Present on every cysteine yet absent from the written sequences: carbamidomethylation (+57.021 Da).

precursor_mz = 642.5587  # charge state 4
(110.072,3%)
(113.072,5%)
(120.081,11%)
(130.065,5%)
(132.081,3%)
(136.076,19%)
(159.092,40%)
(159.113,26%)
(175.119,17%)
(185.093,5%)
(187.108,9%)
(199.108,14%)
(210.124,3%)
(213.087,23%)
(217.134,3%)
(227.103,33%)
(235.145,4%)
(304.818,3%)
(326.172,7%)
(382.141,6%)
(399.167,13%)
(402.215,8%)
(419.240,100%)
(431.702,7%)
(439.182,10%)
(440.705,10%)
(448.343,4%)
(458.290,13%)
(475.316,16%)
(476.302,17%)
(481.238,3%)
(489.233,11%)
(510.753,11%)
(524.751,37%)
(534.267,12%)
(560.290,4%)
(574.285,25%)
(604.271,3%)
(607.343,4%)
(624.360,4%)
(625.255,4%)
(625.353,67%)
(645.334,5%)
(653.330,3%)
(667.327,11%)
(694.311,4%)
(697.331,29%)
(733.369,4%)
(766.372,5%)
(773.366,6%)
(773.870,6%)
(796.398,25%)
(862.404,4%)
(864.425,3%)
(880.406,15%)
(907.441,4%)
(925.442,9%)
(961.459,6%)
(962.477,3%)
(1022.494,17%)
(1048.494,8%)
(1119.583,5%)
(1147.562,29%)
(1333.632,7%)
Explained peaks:
175.119 → y1+
419.240 → y3+
210.124 → y3++
534.267 → y4+
697.331 → y5+
796.398 → y6+
925.442 → y7+
1022.494 → y8+
187.108 → b2+
880.406 → b8+
440.705 → b8++
489.233 → b9++
1048.494 → b10+
524.751 → b10++
1147.562 → b11+
574.285 → b11++
1333.632 → b12+
667.327 → b12++
773.366 → b14++
402.215 → y3-NH3+
431.702 → b8-H2O++
159.113 → a2+
185.093 → internal PD-CO
199.108 → internal PE-CO
213.087 → internal PD
227.103 → internal PE
326.172 → internal PEV
399.167 → internal WPD
439.182 → internal PDPE
110.072 → Imm-H
120.081 → Imm-F
136.076 → Imm-Y
159.092 → Imm-W
773.870 → b14++ isotope
Suggested sequence: SVFGTHHNPAVWPDPEVYDPFR (99%)
Molecular formula: C120H163N31O33; Neutral mass: 2566.206 Da; Order not fixed by the main ion series: S1-V2, F3-N8, P13-D14, P20-F21

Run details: The analysed material came from Homo sapiens. Conditions of this sample: material: liver tissue; method: LC-MS/MS, Q Exactive HF. Ions fragmented via HCD.